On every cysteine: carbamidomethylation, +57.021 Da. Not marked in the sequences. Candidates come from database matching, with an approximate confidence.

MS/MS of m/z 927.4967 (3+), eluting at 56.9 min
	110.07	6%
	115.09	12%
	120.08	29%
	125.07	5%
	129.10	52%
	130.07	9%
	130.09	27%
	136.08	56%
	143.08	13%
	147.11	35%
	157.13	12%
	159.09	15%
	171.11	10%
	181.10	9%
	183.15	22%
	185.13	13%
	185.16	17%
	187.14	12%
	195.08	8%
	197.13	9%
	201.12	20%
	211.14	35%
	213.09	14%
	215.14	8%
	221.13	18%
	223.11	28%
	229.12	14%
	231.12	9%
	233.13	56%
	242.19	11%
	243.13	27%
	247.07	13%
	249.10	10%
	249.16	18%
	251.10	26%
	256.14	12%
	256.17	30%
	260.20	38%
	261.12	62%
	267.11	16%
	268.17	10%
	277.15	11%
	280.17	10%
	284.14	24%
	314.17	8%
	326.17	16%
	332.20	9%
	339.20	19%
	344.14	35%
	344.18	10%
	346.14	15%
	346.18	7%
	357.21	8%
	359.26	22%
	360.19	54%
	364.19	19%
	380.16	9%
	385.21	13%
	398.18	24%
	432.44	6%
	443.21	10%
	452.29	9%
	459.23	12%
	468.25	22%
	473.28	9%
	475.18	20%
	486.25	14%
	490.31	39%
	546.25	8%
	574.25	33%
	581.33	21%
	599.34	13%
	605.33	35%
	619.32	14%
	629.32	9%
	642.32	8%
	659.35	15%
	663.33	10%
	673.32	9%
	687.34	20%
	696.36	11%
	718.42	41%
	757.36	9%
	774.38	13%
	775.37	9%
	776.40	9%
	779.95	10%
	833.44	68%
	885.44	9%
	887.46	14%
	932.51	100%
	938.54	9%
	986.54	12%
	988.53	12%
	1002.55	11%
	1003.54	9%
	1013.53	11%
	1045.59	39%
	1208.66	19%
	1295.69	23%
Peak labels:
y1 +K	147.11
y2 +L	260.20
y3 +V	359.26
y4 +M	490.31
y5 +D	605.33
y6 +L	718.42
y7 +D	833.44
y8 +V	932.51
y9 +L	1045.59
y10 +Y	1208.66
y11 +S	1295.69
b2 +AA	143.08
b3 +L	256.17
b4 +E	385.21
b5 +T	486.25
b6 +L	599.34
b9 +DNG	885.44
b10 +K	1013.53
y1-H2O	129.10
y1-NH3	130.09
y2-H2O	242.19
y4-NH3	473.28
b2-H2O	125.07
b5-H2O	468.25
b6-H2O	581.33
b7-H2O	696.36
a2	115.09
a4	357.21
int. ALE	314.17
int. LET-H2O	326.17
int. DLD	344.14
int. LET	344.18
int. DMV	346.14
int. ISY-H2O	346.18
int. PYV	360.19
int. ISY	364.19
int. VDLD	443.21
int. LDMV	459.23
int. DLDM	475.18
imm Y	136.08
Candidates: {"AALETLDNGKPYVISYLVDLDMVLK": "99%"}
Modified residues: none
Formula: C127H206N28O39S
Explained intensity: 52%
Bonds covered: 18 of 24
Protein: Aldehyde dehydrogenase, mitochondrial (ALDH2, P05091)
Residues: 120-144
Order not shown by the fragments: D7-G9, P11-I14

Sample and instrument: The sample derives from Homo sapiens. Fragmentation mode: HCD.